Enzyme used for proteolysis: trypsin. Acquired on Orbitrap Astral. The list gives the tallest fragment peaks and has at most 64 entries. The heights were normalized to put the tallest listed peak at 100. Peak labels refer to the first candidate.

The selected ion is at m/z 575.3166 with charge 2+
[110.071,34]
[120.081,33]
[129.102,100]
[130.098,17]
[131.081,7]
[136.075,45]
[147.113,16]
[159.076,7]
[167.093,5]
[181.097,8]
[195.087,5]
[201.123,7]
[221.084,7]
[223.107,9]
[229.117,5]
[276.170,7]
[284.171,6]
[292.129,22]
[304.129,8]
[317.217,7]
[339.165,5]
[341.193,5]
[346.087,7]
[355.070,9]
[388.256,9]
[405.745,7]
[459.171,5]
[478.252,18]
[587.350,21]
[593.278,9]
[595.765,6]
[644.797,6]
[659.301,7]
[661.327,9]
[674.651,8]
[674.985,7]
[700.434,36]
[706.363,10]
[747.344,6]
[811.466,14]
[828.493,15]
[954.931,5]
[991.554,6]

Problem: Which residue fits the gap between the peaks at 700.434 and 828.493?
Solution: Measured gap 128.059 versus residue mass 128.059: a match to glutamine (Q).

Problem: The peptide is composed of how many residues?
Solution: 11 residues long.

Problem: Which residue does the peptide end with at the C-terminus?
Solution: Lysine, written K.

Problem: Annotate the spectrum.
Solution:
mz,ion
129.10,y1-H2O
136.08,imm Y
700.43,y7
587.35,y6
147.11,y1
828.49,y8
811.47,y8-NH3
388.26,y4
304.13,b3-H2O
159.08,b2
131.08,a2
317.22,y3
991.55,y9

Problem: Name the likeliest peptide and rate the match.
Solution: ASYQLAQAGLK
Confidence: 0.99

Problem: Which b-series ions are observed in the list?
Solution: b2.

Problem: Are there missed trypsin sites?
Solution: No.